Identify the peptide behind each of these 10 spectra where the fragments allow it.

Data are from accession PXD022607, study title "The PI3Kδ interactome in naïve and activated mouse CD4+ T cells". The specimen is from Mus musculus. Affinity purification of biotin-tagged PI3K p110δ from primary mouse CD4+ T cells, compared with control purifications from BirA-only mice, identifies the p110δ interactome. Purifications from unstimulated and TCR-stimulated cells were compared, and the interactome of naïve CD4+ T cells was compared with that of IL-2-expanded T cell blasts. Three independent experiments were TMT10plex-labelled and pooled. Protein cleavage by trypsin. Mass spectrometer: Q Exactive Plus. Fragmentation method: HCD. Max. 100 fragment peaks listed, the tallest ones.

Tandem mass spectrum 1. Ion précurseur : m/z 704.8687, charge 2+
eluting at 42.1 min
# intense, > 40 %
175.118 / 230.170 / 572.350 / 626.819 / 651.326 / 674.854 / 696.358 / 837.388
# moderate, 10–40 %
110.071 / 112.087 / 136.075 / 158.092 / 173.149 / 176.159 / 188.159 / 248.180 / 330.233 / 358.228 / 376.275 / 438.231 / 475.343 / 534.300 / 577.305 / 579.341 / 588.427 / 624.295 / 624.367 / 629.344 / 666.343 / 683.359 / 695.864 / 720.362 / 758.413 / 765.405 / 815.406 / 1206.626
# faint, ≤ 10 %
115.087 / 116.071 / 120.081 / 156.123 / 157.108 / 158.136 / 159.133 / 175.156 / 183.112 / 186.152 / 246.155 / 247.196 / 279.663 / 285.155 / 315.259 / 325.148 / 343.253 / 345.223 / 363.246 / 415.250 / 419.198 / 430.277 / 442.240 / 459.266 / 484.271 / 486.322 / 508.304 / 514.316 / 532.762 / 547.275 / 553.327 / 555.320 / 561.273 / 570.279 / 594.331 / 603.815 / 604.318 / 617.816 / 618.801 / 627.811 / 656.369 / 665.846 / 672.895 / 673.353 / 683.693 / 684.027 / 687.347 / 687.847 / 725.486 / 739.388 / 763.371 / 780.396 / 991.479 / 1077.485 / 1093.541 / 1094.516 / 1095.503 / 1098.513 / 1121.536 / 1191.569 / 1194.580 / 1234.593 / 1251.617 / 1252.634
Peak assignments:
y1: 175.118
y3: 345.223
y4: 459.266
y5: 572.350
y7: 758.413
b1: 358.228
b2: 415.250
b3: 514.316
b4: 651.326
b6: 837.388
b9: 1121.536
y1-H2O: 157.108
y1-NH3: 158.092
y4-NH3: 442.240
y5-NH3: 555.320
a1: 330.233
a3: 486.322
a9: 1093.541
precursor-H2O^2+: 695.864
precursor-NH3^2+: 696.358
int. ING: 285.155
imm R-NH3: 112.087
tag ion: 230.170
Plausible peptides: {"(+229.16)-QGVDADINGLR with a sodium ion in place of a proton (+21.982 Da) (unlocalised)": "90%"}

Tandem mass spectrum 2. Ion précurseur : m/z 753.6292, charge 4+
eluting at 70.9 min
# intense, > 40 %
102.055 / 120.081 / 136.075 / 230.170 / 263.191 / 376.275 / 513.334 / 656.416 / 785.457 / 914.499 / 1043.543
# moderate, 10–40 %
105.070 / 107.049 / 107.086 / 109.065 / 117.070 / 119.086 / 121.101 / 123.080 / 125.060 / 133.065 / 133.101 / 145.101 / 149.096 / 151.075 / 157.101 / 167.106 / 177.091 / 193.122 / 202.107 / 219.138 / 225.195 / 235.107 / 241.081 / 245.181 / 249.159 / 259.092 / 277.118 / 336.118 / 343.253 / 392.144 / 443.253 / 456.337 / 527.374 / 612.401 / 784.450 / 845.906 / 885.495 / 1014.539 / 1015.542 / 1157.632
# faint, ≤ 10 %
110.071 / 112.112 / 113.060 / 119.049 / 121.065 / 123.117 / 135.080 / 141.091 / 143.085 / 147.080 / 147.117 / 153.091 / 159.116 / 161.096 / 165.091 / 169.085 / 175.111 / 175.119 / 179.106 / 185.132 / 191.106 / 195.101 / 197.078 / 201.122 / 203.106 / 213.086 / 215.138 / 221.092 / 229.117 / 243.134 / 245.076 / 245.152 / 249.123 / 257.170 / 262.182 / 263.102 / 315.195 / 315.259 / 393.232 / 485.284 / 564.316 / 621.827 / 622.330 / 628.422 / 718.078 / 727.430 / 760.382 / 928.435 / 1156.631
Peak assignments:
y1: 376.275
y2: 513.334
y2^2+: 257.170
y3: 612.401
y4: 727.430
y5: 784.450
y6: 885.495
y6^2+: 443.253
y7: 1014.539
y8^2+: 564.316
y9^2+: 621.827
y13^2+: 845.906
b1: 343.253
b2: 456.337
b3: 527.374
b4: 656.416
b5: 785.457
b6: 914.499
b7: 1043.543
b8: 1156.631
a1: 315.259
a4: 628.422
a7: 1015.542
int. DL-CO: 201.122
int. EL-CO: 215.138
int. YG: 221.092
int. DL: 229.117
int. DF-CO: 235.107
int. EE-H2O: 241.081
int. EL: 243.134
int. ED: 245.076
int. FE-CO: 249.123
int. EE: 259.092
int. DF: 263.102
int. FE: 277.118
int. YGD: 336.118
int. DFE: 392.144
imm E: 102.055
imm H: 110.071
imm F: 120.081
imm Y: 136.075
tag ion: 230.170
y9^2+ M+1: 622.330
b8 M+1: 1157.632
Plausible peptides: {"(+229.16)-ILAEEEELYGDFEDLETGDVHK(+229.16) picked at isotope +2": "99%"}
Modifications: a TMT 6/10/11-plex tag on the N-terminus and a TMT 6/10/11-plex tag on K22 | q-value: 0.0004

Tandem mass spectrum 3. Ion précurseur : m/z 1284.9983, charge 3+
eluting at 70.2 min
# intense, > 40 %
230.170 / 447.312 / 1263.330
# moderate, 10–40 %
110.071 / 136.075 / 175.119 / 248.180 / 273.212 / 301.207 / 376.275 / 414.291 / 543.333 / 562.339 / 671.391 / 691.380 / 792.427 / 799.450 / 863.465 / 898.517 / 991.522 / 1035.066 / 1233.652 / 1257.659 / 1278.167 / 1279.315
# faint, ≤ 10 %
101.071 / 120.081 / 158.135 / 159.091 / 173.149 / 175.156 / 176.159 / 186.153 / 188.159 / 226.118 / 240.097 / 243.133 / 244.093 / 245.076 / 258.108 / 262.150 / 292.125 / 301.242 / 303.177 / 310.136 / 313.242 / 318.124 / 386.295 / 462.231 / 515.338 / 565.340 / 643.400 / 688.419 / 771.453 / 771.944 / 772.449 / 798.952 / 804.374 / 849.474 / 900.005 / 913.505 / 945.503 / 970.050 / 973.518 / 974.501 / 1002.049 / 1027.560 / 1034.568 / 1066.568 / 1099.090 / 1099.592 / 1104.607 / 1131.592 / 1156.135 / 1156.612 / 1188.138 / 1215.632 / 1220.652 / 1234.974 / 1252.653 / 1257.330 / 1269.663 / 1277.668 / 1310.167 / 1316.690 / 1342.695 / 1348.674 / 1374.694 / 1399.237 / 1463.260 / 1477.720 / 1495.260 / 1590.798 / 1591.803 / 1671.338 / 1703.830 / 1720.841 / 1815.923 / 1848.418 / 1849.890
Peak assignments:
y1: 376.275
y2: 447.312
y3: 562.339
y4: 691.380
y5: 792.427
y6: 863.465
y7: 991.522
y8: 1104.607
y9: 1233.652
y10: 1348.674
y11: 1477.720
y12: 1590.798
b1: 301.207
b2: 414.291
b3: 543.333
b4: 671.391
b5: 799.450
b6: 898.517
b7: 1027.560
b8: 1156.612
b12^2+: 945.503
b13^2+: 1002.049
b14^2+: 1066.568
y7-H2O: 973.518
y7-NH3: 974.501
y9-H2O: 1215.632
a1: 273.212
a2: 386.295
a3: 515.338
a4: 643.400
a5: 771.453
int. EQ-H2O: 240.097
int. LE: 243.133
int. ED: 245.076
int. EQ: 258.108
imm Q: 101.071
tag ion: 230.170
y12 M+1: 1591.803
Plausible peptides: {"(+229.16)-ALEQQVEEM(+15.99)K(+229.16)TQLEELEDELQATEDAK(+229.16) picked at isotope +2": "99%"}
Modifications: a TMT 6/10/11-plex tag on the N-terminus, oxidation on M9, a TMT 6/10/11-plex tag on K10 and a TMT 6/10/11-plex tag on K27 | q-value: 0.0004

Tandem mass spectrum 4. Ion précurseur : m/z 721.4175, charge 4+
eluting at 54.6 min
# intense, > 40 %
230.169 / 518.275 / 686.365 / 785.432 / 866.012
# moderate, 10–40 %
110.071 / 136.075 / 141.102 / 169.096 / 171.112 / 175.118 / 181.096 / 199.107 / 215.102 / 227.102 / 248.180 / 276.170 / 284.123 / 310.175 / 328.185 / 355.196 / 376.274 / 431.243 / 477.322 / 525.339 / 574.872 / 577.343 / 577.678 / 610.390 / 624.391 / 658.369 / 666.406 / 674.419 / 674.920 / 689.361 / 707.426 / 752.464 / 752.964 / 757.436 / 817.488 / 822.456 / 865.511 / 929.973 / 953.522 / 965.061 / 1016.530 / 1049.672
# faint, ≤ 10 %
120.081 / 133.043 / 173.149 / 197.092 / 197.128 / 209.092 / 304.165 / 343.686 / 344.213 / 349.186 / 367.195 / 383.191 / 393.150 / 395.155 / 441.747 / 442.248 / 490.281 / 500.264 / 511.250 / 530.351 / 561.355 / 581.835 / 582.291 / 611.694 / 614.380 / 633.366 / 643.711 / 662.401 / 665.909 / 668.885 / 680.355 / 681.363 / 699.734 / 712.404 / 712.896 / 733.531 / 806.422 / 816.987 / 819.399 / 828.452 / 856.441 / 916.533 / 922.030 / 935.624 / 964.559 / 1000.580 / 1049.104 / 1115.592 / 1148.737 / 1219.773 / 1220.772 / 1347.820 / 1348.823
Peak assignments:
y1: 376.274
y2: 733.531
y4: 935.624
y5: 1049.672
y5^2+: 525.339
y6: 1148.737
y6^2+: 574.872
y7: 1219.773
y7^2+: 610.390
y8: 1347.820
y8^2+: 674.419
y10^2+: 752.464
y11^2+: 816.987
y12^2+: 865.511
y12^3+: 577.343
y14^2+: 964.559
b1: 344.213
b2: 431.243
b3: 518.275
b5: 686.365
b6: 785.432
b8: 953.522
y8-NH3^2+: 665.909
b3-H2O: 500.264
a3: 490.281
a5: 658.369
a6: 757.436
int. PEG: 284.123
int. SPAV: 355.196
int. PAPT: 367.195
int. PEGV: 383.191
int. PEGVQ: 511.250
int. PEGVQA: 582.291
tag ion: 230.169
y12^3+ M+1: 577.678
y8-NH3^2+ M+1: 666.406
y8^2+ M+1: 674.920
y10^2+ M+1: 752.964
y11^2+ M+1: 817.488
y12^2+ M+1: 866.012
y14^2+ M+1: 965.061
y7 M+1: 1220.772
y8 M+1: 1348.823
Plausible peptides: {"(+229.16)-NSSPAVPAPTPEGVQAVNTTK(+229.16)K(+229.16) picked at isotope +2": "99%"}
Modifications: a TMT 6/10/11-plex tag on the N-terminus, a TMT 6/10/11-plex tag on K21 and a TMT 6/10/11-plex tag on K22 | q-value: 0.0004

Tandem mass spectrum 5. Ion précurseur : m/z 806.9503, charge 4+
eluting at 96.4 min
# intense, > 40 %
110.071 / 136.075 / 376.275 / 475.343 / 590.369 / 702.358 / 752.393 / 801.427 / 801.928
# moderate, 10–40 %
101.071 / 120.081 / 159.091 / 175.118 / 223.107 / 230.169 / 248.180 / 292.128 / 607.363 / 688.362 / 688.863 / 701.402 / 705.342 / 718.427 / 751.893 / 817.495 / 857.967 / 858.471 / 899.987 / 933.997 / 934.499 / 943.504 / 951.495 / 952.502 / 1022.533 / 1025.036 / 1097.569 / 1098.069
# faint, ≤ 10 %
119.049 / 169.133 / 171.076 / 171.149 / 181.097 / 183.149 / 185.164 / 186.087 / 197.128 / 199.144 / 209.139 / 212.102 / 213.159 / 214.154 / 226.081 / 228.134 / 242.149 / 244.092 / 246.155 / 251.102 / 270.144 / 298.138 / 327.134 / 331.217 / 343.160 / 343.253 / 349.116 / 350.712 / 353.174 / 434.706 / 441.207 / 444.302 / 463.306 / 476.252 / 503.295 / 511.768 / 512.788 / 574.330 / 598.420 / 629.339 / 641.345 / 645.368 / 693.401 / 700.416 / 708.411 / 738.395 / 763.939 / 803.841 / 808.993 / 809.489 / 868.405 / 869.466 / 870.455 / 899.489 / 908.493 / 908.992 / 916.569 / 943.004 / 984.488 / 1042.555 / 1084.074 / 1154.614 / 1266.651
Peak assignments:
y1: 376.275
y2: 475.343
y3: 590.369
y4: 718.427
y5: 817.495
y6: 916.569
b1: 331.217
b2: 444.302
b3: 607.363
b4: 708.411
b6: 951.495
b7: 1022.533
b9: 1266.651
b10^2+: 702.358
b11^2+: 751.893
b12^2+: 801.427
b13^2+: 857.967
b14^2+: 908.493
b17^2+: 1097.569
y4-H2O: 700.416
y4-NH3: 701.402
y4-H2O^2+: 350.712
b14-H2O^2+: 899.489
b14-NH3^2+: 899.987
b15-H2O^2+: 943.004
b15-NH3^2+: 943.504
b16-NH3^2+: 1025.036
int. VV-CO: 171.149
int. VI-CO: 185.164
int. VV: 199.144
int. VI: 213.159
int. QL-CO: 214.154
int. SY-CO: 223.107
int. VQ: 228.134
int. QL: 242.149
int. QD: 244.092
int. SY: 251.102
int. YQ: 292.128
int. VQD: 343.160
int. PFHVVI: 693.401
imm Q: 101.071
imm H: 110.071
imm F: 120.081
imm Y: 136.075
tag ion: 230.169
b11^2+ M+1: 752.393
b12^2+ M+1: 801.928
b13^2+ M+1: 858.471
b14^2+ M+1: 908.992
b6 M+1: 952.502
b17^2+ M+1: 1098.069
Plausible peptides: {"(+229.16)-TLYTQDAPFHVVITSYQLVVQDVK(+229.16) picked at isotope +2": "98%"}
Modifications: a TMT 6/10/11-plex tag on the N-terminus and a TMT 6/10/11-plex tag on K24 | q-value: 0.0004

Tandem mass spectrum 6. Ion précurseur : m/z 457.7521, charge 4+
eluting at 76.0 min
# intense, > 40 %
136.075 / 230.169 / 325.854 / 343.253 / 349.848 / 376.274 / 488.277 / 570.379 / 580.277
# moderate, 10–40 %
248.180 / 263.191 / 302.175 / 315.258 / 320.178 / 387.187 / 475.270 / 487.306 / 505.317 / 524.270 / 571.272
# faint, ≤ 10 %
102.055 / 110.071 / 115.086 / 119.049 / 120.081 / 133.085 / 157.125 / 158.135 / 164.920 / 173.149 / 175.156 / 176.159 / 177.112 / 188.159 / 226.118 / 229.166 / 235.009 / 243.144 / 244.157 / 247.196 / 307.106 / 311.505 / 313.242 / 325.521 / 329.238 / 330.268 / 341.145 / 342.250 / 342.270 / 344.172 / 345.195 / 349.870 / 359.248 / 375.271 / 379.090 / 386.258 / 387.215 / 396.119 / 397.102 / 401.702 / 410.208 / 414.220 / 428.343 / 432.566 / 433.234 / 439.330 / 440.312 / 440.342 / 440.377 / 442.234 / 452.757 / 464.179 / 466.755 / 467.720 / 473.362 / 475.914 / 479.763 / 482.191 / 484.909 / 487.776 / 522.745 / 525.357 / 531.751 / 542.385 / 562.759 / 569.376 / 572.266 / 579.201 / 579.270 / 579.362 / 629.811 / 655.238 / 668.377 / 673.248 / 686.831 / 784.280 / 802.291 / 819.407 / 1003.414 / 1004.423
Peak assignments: -
Plausible peptides: no reliable match

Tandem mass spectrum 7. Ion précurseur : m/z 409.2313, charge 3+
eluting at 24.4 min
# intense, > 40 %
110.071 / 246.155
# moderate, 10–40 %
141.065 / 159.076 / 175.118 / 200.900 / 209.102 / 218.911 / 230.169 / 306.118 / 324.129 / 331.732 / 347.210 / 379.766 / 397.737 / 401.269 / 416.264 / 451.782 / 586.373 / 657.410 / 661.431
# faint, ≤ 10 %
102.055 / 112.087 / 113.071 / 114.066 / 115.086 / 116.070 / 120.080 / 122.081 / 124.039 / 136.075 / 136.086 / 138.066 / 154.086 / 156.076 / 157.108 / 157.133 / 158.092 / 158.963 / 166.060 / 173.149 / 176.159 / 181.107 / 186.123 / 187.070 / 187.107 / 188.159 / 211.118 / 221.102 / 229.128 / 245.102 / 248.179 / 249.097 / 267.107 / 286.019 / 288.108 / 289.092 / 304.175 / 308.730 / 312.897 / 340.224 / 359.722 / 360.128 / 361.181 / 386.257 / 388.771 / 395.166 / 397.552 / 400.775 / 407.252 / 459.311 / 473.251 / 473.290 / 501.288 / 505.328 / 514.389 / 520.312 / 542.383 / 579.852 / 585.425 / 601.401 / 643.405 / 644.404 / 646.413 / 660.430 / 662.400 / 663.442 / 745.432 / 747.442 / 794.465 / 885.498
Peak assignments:
y1: 175.118
y2: 246.155
y3: 361.181
y4^2+: 359.722
y5^2+: 416.264
y6^2+: 451.782
y7^2+: 520.312
y7^3+: 347.210
b2: 187.070
b3: 324.129
b4: 395.166
y1-H2O: 157.108
y1-NH3: 158.092
y2-NH3: 229.128
b3-H2O: 306.118
a2: 159.076
int. HA-CO: 181.107
int. HA: 209.102
int. EH-H2O: 249.097
int. EH: 267.107
int. K(+229.16)D: 473.290
int. AIK(+229.16): 542.383
int. IK(+229.16)D: 586.373
int. AIK(+229.16)D: 657.410
imm E: 102.055
imm H: 110.071
imm R-NH3: 112.087
tag ion: 230.169
Plausible peptides: {"GEHAIK(+229.16)DAR": "50%", "GEHALK(+229.16)DAR": "50%"}
The sequence fits with Ile and with Leu.

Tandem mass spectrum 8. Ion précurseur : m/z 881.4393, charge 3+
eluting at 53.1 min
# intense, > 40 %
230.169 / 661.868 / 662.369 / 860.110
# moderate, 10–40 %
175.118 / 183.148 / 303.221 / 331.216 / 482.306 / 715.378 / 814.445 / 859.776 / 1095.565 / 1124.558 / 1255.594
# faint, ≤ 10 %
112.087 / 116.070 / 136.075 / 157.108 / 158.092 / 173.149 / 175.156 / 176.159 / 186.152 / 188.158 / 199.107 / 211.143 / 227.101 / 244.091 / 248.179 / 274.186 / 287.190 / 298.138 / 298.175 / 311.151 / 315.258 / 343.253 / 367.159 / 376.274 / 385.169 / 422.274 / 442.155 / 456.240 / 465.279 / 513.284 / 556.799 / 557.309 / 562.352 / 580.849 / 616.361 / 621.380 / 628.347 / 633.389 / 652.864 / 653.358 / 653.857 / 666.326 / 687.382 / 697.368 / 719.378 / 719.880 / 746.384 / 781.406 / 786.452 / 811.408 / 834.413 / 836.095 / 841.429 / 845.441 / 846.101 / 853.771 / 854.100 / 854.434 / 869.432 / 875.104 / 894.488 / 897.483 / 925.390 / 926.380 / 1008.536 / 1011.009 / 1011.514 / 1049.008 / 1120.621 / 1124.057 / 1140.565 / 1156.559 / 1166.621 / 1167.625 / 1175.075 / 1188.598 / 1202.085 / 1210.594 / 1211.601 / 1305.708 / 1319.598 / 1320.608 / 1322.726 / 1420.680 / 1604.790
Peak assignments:
y1: 175.118
y4: 482.306
y8^2+: 513.284
y9^2+: 556.799
y11: 1322.726
y11^2+: 661.868
y12^2+: 719.378
b1: 331.216
b3: 557.309
b4: 628.347
b5: 715.378
b6: 814.445
b10: 1319.598
y1-H2O: 157.108
y1-NH3: 158.092
y4-NH3: 465.279
y5-NH3: 621.380
y6-NH3: 781.406
y7-NH3: 894.488
y8-NH3: 1008.536
y9-NH3: 1095.565
y11-NH3: 1305.708
y11-H2O^2+: 652.864
y11-NH3^2+: 653.358
b5-H2O: 697.368
b7-CH4SO: 897.483
b9-CH4SO: 1140.565
b10-CH4SO: 1255.594
a1: 303.221
a5: 687.382
a6: 786.452
precursor-CH4SO^3+: 859.776
precursor-H2O^3+: 875.104
int. PEA: 298.138
int. PIS: 298.175
int. PEAS: 385.169
imm R-NH3: 112.087
tag ion: 230.169
y11-NH3^2+ M+1: 653.857
y11^2+ M+1: 662.369
y12^2+ M+1: 719.880
precursor-CH4SO^3+ M+1: 860.110
b10 M+1: 1320.608
Plausible peptides: {"(+229.16)-TPEASVM(+15.99)NEDPISNLC(+57.02)RPPLR picked at isotope +1": "55%", "(+229.16)-TPEASVM(+15.99)N(+0.98)EDPISNLC(+57.02)RPPLR": "35%"}
The extra dalton could be deamidation or an isotope peak.

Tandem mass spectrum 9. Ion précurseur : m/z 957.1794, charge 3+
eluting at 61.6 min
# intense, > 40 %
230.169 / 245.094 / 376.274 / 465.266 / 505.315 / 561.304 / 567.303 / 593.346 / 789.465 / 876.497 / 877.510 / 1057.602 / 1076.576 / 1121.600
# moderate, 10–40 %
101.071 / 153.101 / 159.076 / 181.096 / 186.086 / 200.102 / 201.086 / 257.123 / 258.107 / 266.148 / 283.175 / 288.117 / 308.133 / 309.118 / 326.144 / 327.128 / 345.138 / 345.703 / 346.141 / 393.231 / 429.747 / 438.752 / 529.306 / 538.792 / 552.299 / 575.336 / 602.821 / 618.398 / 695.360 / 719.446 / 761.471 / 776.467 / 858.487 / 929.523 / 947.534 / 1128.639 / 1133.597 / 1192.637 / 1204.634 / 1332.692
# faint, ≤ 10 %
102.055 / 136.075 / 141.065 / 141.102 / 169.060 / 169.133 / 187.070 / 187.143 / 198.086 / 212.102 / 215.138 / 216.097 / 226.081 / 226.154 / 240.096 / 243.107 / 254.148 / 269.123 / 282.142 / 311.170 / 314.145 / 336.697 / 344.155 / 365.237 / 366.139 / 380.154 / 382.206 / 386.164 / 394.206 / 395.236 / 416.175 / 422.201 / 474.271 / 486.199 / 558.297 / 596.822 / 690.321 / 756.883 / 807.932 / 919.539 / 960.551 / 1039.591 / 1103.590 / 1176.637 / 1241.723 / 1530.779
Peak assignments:
y1: 376.274
y2: 505.315
y3: 618.398
y5: 876.497
y5^2+: 438.752
y6: 947.534
y6^2+: 474.271
y7: 1076.576
y7^2+: 538.792
y8: 1204.634
y8^2+: 602.821
y5-H2O: 858.487
y5-H2O^2+: 429.747
y6-H2O: 929.523
y6-H2O^2+: 465.266
imm Q: 101.071
imm E: 102.055
Plausible peptides: {"(+229.16)-TRAVTC(+57.02)K(+229.16)STAEQEAEELEK(+229.16) picked at isotope +2": "30%"}

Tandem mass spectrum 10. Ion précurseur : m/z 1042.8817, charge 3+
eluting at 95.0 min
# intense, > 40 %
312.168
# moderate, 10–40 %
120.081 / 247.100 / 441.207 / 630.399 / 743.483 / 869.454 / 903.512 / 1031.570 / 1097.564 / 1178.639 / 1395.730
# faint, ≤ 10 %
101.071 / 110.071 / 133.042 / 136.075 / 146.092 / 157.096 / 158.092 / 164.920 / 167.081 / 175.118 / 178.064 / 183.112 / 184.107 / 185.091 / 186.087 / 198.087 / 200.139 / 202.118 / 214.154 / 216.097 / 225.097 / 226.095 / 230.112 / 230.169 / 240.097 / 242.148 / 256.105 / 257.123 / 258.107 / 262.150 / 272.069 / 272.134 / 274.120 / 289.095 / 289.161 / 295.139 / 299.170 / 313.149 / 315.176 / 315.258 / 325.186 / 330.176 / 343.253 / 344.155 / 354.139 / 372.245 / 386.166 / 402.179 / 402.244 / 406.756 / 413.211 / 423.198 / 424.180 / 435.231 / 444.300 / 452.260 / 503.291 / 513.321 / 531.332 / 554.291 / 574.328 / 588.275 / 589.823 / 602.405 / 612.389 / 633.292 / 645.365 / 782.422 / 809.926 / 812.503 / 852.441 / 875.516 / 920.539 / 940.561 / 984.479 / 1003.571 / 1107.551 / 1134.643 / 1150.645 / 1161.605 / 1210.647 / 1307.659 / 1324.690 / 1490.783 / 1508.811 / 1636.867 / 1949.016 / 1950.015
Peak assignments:
y1: 175.118
y2: 289.161
y3: 402.244
y4: 503.291
y5: 574.328
y6: 645.365
y7: 782.422
y8: 869.454
y8^2+: 435.231
y9: 984.479
y10: 1097.564
y11: 1210.647
y12: 1324.690
y13: 1395.730
y14: 1508.811
y15: 1636.867
y18: 1949.016
b1: 343.253
b2: 444.300
b3: 531.332
b4: 630.399
b5: 743.483
b6: 903.512
b7: 1031.570
b8: 1178.639
b11: 1490.783
y1-NH3: 158.092
y2-NH3: 272.134
y12-NH3: 1307.659
y15-H2O^2+: 809.926
b3-H2O: 513.321
b4-H2O: 612.389
b8-NH3: 1161.605
a1: 315.258
a4: 602.405
a6: 875.516
a7: 1003.571
a8: 1150.645
int. PS-CO: 157.096
int. PS-H2O: 167.081
int. PS: 185.091
int. AN: 186.087
int. SQ-H2O: 198.087
int. QI-CO: 214.154
int. SQ: 216.097
int. SH: 225.097
int. QI: 242.148
int. QQ: 257.123
int. LC(+57.02): 274.120
int. C(+57.02)Q: 289.095
int. PSQ-H2O: 295.139
int. IAN: 299.170
int. PSQ: 313.149
int. SQQ: 344.155
int. LC(+57.02)Q: 402.179
int. PSQQ: 441.207
int. PSQQI: 554.291
imm Q: 101.071
imm H: 110.071
imm F: 120.081
imm C(cam): 133.042
tag ion: 230.169
y18 M+1: 1950.015
Plausible peptides: {"(+229.16)-ITSVLC(+57.02)QFPSQQIANILDSHAATLNR": "99%"}
Modifications: a TMT 6/10/11-plex tag on the N-terminus and carbamidomethylation on C6 | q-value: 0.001